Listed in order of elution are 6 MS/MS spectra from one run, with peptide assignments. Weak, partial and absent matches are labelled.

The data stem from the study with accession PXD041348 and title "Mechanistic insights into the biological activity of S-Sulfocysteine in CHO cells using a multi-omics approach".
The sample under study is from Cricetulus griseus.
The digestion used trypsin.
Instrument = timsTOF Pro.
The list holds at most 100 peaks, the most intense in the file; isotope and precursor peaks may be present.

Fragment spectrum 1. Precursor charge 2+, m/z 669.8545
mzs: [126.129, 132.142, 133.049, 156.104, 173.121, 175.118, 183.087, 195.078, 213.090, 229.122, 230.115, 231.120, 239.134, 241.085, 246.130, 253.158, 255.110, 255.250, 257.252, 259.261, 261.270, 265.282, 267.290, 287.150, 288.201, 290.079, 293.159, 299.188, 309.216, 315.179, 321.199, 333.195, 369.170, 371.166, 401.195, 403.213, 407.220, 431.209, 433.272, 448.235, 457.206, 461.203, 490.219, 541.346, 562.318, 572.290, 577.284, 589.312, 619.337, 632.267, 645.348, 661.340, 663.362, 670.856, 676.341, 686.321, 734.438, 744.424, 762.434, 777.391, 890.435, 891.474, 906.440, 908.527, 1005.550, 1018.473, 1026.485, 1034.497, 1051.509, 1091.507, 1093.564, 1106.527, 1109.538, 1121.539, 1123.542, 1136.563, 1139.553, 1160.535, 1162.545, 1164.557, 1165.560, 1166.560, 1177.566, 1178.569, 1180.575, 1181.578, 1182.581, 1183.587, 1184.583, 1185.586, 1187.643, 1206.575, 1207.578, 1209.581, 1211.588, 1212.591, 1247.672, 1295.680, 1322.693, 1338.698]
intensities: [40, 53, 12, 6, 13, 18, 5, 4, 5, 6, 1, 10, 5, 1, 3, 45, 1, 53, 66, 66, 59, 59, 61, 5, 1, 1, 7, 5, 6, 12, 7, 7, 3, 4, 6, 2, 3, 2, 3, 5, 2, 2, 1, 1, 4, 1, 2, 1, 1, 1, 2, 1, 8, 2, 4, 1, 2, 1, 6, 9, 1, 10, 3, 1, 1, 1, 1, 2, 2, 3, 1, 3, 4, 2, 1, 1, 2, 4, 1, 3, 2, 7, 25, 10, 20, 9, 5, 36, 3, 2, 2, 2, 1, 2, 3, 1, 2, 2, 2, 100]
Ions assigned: reporter ion (126.129) | reporter ion (132.142) | y(1) (175.118) | y(2) (288.201) | y(3)-NH3 (431.209) | b(1) (433.272) | y(3) (448.235) | b(2) (562.318) | y(4) (577.284) | b(3)-H2O (645.348) | parent-NH3++ (661.340) | b(3) (663.362) | y(5) (676.341) | a(4) (734.438) | b(4)-H2O (744.424) | b(4) (762.434) | y(6) (777.391) | b(5) (891.474) | y(7) (906.440) | b(6)-NH3 (1034.497) | b(6) (1051.509) | parent (1338.698)
Possible identities: {"[+304.2071]-QETVEC[+57.0215]LR": "fairly confident, 90%"}
Explained intensity: 28%

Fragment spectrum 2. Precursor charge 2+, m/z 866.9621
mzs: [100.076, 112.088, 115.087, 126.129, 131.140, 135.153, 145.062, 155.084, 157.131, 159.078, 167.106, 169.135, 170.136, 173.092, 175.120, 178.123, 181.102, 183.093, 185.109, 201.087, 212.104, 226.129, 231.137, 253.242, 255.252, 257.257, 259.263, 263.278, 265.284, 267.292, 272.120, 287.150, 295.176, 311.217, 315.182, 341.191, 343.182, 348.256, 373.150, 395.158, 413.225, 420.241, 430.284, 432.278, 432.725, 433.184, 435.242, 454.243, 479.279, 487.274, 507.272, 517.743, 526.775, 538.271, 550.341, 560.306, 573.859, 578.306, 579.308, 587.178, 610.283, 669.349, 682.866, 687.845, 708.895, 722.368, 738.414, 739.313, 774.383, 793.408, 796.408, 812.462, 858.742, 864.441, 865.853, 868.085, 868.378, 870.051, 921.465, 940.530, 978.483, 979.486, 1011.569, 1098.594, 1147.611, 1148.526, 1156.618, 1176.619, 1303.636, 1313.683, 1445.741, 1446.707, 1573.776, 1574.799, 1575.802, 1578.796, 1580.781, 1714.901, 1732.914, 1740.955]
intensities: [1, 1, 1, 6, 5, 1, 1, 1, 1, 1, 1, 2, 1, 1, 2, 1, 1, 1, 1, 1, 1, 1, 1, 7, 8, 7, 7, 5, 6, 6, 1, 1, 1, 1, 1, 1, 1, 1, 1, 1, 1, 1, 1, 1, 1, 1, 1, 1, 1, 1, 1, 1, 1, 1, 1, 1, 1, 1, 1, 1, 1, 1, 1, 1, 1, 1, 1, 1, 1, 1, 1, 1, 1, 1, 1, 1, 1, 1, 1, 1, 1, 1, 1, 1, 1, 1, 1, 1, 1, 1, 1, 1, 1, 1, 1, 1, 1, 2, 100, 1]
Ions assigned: imm(R-NH3) (112.088) | reporter ion (126.129) | reporter ion (131.140) | reporter ion (135.153) | y(1) (175.120) | b(1) (420.241) | y(4) (430.284) | y(9)++ (435.242) | a(2) (479.279) | b(2) (507.272) | b(3)-H2O (560.306) | b(3) (578.306) | b(5) (722.368) | y(7)-NH3 (738.414) | b(6) (793.408) | y(8) (812.462) | b(7) (864.441) | b(8) (921.465) | y(10) (940.530) | b(9) (978.483) | b(9) isotope (979.486) | y(11) (1011.569) | y(12) (1098.594) | b(12) (1303.636) | y(15) (1313.683) | b(14) (1445.741) | parent (1732.914)
Possible identities: {"[+304.2071]-DSAGSAAGGPVEAAIR": "tentative, 60%"}

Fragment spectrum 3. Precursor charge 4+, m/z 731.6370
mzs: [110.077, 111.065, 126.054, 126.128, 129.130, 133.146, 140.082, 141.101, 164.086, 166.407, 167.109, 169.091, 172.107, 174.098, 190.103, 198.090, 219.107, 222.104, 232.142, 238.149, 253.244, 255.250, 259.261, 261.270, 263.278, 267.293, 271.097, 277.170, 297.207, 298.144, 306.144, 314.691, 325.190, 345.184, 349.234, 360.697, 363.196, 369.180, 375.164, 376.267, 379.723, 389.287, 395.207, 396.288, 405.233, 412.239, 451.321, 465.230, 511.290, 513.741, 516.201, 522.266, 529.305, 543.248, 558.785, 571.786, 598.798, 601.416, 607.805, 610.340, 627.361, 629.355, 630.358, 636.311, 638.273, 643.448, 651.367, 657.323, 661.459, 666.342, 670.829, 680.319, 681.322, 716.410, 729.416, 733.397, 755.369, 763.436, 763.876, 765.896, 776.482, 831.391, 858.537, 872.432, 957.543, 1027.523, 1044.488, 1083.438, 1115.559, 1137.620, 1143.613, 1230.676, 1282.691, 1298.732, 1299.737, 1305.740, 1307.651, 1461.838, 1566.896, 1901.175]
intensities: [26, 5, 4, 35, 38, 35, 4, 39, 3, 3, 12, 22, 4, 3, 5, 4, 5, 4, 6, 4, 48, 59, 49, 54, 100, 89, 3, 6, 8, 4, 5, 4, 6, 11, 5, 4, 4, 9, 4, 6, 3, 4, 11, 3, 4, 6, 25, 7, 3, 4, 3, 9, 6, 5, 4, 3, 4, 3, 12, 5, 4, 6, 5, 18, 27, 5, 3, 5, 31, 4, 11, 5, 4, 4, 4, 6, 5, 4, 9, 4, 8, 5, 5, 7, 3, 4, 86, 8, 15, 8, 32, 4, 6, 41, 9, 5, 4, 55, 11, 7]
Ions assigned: reporter ion (126.128) | reporter ion (129.130) | reporter ion (133.146) | b(3)++ (314.691) | y(1) (451.321) | b(6)++ (465.230) | b(2)-H2O (511.290) | b(7)-H2O++ (513.741) | b(2) (529.305) | b(9)-H2O++ (598.798) | b(9)++ (607.805) | b(10)++ (636.311) | y(3)-H2O (643.448) | y(3) (661.459) | b(11)-H2O++ (670.829) | b(13)++ (763.876) | y(4) (776.482) | b(5) (872.432) | b(7) (1044.488) | y(9) (1298.732) | y(9) isotope (1299.737)
Possible identities: {"[+304.2071]-SHVEDGDVAGSPAVPPAEQDPIK[+304.2071]": "confident, 99%"}
Explained intensity: 29%

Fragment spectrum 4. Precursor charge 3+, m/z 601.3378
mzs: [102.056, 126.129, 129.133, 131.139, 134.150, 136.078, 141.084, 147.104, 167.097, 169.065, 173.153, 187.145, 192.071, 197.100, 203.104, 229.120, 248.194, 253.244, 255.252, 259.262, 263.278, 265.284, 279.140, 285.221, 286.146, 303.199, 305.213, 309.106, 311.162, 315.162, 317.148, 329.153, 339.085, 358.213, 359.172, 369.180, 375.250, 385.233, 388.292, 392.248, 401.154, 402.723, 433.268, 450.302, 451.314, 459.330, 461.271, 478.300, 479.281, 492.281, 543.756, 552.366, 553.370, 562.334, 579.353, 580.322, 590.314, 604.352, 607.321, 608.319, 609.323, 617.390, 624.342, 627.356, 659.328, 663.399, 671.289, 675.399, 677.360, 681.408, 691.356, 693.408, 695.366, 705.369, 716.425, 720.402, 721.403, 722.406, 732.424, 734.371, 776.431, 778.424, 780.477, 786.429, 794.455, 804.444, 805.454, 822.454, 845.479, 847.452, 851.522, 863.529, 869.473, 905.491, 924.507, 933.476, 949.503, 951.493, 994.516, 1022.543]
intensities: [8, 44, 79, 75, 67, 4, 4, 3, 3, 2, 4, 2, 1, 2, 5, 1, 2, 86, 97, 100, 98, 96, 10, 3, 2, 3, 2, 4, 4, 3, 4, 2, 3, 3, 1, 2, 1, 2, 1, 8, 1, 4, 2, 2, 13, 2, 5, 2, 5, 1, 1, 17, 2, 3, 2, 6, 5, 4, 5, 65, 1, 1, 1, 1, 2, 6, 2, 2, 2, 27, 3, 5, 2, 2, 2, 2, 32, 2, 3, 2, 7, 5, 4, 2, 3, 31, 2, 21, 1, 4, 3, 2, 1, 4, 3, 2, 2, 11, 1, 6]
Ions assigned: imm(E) (102.056) | reporter ion (126.129) | reporter ion (129.133) | reporter ion (131.139) | reporter ion (134.150) | cleaved tag (305.213) | b(1) (392.248) | y(1) (451.314) | b(2)-H2O (461.271) | b(2) (479.281) | y(2) (552.366) | y(2) isotope (553.370) | a(3) (580.322) | b(3)-H2O (590.314) | b(3) (608.319) | b(3) isotope (609.323) | y(3)-H2O (663.399) | y(3) (681.408) | a(4) (693.408) | b(4) (721.403) | b(4) isotope (722.406) | y(4) (780.477) | a(5) (794.455) | b(5)-H2O (804.444) | b(5)-H2O isotope (805.454) | b(5) (822.454) | y(5) (851.522) | b(6)-H2O (933.476) | b(6) (951.493) | b(7) (1022.543)
Possible identities: {"[+304.2071]-SSELTEAVETK[+304.2071]": "confident, 99%"}
Explained intensity: 46%

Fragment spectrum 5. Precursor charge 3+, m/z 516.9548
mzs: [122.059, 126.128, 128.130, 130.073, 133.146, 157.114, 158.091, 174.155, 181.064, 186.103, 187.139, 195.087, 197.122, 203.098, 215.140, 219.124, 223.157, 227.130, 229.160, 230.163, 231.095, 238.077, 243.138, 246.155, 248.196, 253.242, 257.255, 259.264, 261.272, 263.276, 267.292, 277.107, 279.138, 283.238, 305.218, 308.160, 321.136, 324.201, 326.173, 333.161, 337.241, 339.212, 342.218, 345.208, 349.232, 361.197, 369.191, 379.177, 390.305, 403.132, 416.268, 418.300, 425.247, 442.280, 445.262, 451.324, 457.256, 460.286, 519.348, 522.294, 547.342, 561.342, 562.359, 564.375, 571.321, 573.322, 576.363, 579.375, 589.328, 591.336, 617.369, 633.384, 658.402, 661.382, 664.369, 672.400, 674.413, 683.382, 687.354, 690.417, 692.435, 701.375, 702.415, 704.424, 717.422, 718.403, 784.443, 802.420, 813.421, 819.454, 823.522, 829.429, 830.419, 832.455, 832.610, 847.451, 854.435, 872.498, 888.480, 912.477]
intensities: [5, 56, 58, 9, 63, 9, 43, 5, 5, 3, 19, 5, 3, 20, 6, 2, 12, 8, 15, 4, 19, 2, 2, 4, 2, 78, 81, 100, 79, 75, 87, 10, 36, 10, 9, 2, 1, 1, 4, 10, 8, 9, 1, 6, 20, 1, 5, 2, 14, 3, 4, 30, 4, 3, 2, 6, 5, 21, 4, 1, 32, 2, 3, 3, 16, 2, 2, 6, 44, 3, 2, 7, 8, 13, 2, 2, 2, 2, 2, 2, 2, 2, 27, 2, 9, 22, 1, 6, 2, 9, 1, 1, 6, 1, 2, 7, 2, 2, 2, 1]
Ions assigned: reporter ion (126.128) | reporter ion (128.130) | reporter ion (133.146) | y(1)-NH3 (158.091) | y(2) (246.155) | y(3)-NH3 (342.218) | a(1) (390.305) | b(1) (418.300) | y(4)-H2O (442.280) | y(4) (460.286) | a(2) (519.348) | b(2) (547.342) | y(5)-H2O (571.321) | y(5) (589.328) | a(3) (633.384) | b(3) (661.382) | b(4)-NH3 (701.375) | y(6) (702.415) | b(4) (718.403) | a(5) (819.454) | b(5)-H2O (829.429) | b(5)-NH3 (830.419) | b(5) (847.451) | y(8) (888.480)
Possible identities: {"[+304.2071]-LENGEIETIAR": "confident, 99%"}
Explained intensity: 35%

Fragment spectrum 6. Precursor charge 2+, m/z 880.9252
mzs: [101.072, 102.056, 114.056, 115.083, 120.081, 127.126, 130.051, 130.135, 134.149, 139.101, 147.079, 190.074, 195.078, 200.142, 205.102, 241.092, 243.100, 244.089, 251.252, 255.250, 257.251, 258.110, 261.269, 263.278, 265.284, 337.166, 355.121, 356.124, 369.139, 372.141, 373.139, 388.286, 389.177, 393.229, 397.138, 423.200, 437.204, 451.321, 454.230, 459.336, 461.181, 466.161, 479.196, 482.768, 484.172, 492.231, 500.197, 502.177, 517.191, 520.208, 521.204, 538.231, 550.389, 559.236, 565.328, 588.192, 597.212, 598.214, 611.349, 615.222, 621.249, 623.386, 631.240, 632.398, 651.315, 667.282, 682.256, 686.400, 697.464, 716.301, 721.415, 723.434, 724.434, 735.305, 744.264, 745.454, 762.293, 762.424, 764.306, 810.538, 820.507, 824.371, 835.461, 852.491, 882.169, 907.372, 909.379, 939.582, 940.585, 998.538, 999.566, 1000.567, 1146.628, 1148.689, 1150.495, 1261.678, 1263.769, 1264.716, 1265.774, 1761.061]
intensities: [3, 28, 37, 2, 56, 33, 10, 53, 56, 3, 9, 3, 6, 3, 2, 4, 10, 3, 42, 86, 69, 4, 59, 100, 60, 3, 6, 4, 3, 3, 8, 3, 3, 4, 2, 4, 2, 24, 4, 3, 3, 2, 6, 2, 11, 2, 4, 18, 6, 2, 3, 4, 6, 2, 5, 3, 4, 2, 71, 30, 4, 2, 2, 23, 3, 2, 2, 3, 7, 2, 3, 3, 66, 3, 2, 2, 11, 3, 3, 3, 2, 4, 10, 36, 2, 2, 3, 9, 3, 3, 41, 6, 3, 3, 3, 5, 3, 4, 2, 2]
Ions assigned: imm(Q) (101.072) | imm(E) (102.056) | b(1) (114.056) | imm(F) (120.081) | reporter ion (127.126) | reporter ion (130.135) | reporter ion (134.149) | b(2) (243.100) | b(3) (372.141) | internal FFQ (423.200) | y(1) (451.321) | b(4) (500.197) | internal EEQD (502.177) | internal QDFF (538.231) | b(5)-H2O (597.212) | b(5)-H2O isotope (598.214) | y(2) (611.349) | b(5) (615.222) | y(3) (724.434) | b(6) (762.293) | y(4)-NH3 (835.461) | y(4) (852.491) | b(7) (909.379) | y(5) (999.566) | y(5) isotope (1000.567) | y(6) (1146.628) | b(9) (1150.495) | y(7) (1261.678)
Possible identities: {"[+42.0106]-AEEQDFFQLC[+57.0215]K[+304.2071]": "confident, 99%"}
Explained intensity: 48%